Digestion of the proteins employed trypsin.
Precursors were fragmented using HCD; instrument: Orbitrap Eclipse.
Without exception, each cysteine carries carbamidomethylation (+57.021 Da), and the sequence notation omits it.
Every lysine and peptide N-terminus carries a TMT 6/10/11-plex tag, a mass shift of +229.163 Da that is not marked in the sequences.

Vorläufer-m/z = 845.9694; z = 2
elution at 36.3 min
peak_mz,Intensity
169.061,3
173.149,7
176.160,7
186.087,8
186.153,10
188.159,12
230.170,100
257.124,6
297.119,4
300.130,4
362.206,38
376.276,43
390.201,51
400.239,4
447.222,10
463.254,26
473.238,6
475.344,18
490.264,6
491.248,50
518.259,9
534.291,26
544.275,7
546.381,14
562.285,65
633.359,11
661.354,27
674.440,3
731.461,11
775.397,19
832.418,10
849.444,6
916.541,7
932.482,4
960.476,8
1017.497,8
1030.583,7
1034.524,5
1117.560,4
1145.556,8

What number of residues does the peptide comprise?
12 residues long.

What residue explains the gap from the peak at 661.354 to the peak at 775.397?
The interval measures 114.043 and matches asparagine (N), residue mass 114.043.

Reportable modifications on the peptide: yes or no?
No, none.

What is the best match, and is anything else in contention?
CTAVNGQGQAVK
Confidence: very high, 99%
Also possible: none found

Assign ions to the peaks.
186.087: internal GQ, 230.170: whole tag, 257.124: internal GQA, 300.130: internal NGQ, 362.206: a1, 376.276: y1, 390.201: b1, 463.254: a2, 473.238: b2-H2O, 475.344: y2, 491.248: b2, 534.291: a3, 544.275: b3-H2O, 546.381: y3, 562.285: b3, 633.359: a4, 661.354: b4, 674.440: y4, 731.461: y5, 775.397: b5, 832.418: b6, 916.541: y7, 932.482: a7, 960.476: b7, 1017.497: b8, 1030.583: y8, 1117.560: a9, 1145.556: b9